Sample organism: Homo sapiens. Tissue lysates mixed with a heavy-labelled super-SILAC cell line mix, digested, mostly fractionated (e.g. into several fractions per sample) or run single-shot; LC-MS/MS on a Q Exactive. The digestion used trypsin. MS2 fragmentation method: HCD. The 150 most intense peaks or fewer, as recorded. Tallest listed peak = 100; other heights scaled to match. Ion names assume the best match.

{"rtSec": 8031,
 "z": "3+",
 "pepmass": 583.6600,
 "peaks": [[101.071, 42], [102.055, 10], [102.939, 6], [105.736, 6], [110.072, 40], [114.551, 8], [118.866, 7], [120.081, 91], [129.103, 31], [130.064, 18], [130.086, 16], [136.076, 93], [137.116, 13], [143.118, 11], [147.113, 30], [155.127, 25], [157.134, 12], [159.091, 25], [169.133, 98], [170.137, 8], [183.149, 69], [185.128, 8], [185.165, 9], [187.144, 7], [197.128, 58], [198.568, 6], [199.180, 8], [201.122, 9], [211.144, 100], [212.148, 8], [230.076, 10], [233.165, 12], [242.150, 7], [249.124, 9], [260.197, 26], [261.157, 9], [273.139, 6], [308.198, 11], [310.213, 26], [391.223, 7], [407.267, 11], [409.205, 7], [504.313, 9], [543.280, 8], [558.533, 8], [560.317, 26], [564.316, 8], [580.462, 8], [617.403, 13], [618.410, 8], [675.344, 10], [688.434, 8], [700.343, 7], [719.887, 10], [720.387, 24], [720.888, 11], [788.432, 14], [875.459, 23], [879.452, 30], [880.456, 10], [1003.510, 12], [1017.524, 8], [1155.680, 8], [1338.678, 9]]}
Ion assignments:
- y1 +K, 147.113
- y2 +L, 260.197
- y4 +HY, 560.317
- y5 +D, 675.344
- y6 +L, 788.432
- y7 +S, 875.459
- y8 +Q, 1003.510
- y12^2+, 719.887
- b2 +LP, 211.144
- b3 +V, 310.213
- b4 +P, 407.267
- b5 +P, 504.313
- b6 +L, 617.403
- y1-H2O, 129.103
- y1-NH3, 130.086
- a2, 183.149
- int PV-CO, 169.133
- int PV, 197.128
- int SL, 201.122
- int LQ, 242.150
- int PPL, 308.198
- int PPLQQ, 564.316
- imm Q, 101.071
- imm H, 110.072
- imm Y, 136.076
- int PV-CO iso1, 170.137
- b2 iso1, 212.148
- b6 iso1, 618.410
- y12^2+ iso1, 720.387
- y12^2+ iso2, 720.888
Peptide matches:
1) LPVPPLQQSLDHYLK isolated at M+1, favoured
2) LPVPPLQ[+0.9840]QSLDHYLK, outside chance
The extra dalton could be deamidation or an isotope peak.
From protein: Carnitine O-acetyltransferase (CRAT, P43155)
Position in protein: 38-52
Taxon: Homo sapiens
Precursor neutral mass: 1747.958 Da (M+1 peak)